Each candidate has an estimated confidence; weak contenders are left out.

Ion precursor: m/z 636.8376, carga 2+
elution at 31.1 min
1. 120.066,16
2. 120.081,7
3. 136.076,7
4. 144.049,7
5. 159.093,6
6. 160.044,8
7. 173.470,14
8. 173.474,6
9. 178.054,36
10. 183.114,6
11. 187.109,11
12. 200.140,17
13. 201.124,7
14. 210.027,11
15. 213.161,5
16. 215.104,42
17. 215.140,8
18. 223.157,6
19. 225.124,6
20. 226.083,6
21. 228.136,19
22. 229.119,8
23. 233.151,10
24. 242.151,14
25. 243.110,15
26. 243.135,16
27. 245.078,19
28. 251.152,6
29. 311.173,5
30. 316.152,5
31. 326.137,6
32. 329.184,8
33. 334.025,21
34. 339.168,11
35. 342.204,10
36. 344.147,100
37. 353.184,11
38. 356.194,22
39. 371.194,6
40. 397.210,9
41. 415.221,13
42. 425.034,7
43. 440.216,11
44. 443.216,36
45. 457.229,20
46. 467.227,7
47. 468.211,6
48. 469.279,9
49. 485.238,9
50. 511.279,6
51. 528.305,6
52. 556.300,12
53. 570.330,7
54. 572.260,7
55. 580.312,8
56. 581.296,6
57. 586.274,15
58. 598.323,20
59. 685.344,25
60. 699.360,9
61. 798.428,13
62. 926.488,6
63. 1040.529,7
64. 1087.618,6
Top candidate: VDEVIELQNLT, 99%
Theoretical neutral mass: 1271.6609 Da
Precursor error: -0.2 ppm
Explained intensity: 51%
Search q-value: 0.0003
Observed mass: 1271.661 Da
Termini: one end was not made by the enzyme
Ion assignments: 120.066: y1, 233.151: y2, 215.104: b2, 344.147: b3, 443.216: b4, 556.300: b5, 685.344: b6, 798.428: b7, 926.488: b8, 1040.529: b9, 215.140: y2-18, 329.184: y3-18, 570.330: y5-18, 326.137: b3-18, 187.109: a2, 316.152: a3, 415.221: a4, 528.305: a5, 342.204: int(EVI), 353.184: int(ELQ-18), 356.194: int(LQN), 371.194: int(ELQ), 457.229: int(DEVI), 469.279: int(LQNL), 485.238: int(ELQN)

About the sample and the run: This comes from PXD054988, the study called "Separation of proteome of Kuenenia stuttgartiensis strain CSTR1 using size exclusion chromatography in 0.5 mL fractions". The sample is from Candidatus Kuenenia stuttgartensis. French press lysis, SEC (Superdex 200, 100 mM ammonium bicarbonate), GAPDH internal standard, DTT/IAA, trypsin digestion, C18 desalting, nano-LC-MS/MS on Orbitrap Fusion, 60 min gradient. Protease for the digest: trypsin. Instrument = Orbitrap Fusion; fragmentation = HCD.